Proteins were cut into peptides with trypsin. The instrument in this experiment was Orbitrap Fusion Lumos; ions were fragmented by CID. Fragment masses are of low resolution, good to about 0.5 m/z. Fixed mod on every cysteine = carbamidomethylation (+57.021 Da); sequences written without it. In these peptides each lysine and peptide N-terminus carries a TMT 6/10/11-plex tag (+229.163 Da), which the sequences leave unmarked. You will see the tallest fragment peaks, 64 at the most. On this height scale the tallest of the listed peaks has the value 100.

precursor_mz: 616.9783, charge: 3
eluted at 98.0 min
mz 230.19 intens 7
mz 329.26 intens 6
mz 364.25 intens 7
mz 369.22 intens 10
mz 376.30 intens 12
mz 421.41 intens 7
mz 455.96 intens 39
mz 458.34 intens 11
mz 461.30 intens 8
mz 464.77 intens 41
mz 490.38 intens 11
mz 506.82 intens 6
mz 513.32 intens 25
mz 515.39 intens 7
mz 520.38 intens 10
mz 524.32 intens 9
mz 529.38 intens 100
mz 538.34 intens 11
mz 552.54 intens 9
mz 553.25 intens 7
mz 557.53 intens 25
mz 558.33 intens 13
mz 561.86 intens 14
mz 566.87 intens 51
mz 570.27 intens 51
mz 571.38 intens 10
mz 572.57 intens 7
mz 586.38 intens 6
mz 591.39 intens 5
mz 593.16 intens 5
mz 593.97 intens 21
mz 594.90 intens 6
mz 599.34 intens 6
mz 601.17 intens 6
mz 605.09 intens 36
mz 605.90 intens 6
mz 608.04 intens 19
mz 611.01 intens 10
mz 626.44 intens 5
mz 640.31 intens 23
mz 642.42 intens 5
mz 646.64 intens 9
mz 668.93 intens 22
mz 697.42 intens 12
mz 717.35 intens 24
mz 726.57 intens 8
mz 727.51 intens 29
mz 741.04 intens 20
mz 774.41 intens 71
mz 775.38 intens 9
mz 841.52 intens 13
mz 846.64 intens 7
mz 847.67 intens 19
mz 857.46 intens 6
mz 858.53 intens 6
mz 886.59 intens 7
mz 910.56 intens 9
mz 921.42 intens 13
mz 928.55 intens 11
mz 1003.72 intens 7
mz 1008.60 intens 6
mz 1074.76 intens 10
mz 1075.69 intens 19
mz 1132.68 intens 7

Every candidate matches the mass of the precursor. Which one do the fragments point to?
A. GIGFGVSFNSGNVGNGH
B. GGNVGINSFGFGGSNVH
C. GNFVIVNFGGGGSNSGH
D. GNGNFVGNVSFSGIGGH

Which one? B, GGNVGINSFGFGGSNVH.

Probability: 99%
Fragment ions:
- 369.22: y3
- 513.32: y5
- 570.27: y6
- 717.35: y7
- 774.41: y8
- 921.42: y9
- 461.30: y9++
- 1008.60: y10
- 561.86: y11++
- 458.34: b3
- 727.51: b6
- 841.52: b7
- 928.55: b8
- 464.77: b8++
- 1075.69: b9
- 538.34: b9++
- 1132.68: b10
- 566.87: b10++
- 640.31: b11++
- 668.93: b12++
- 697.42: b13++
- 741.04: b14++
- 847.67: b16++
- 910.56: b8-H2O
- 455.96: b8-H2O++
- 586.38: a5
- 529.38: b9-H2O++ or a4
- 611.01: p-H2O+++
- 571.38: y6 M+1
- 775.38: y8 M+1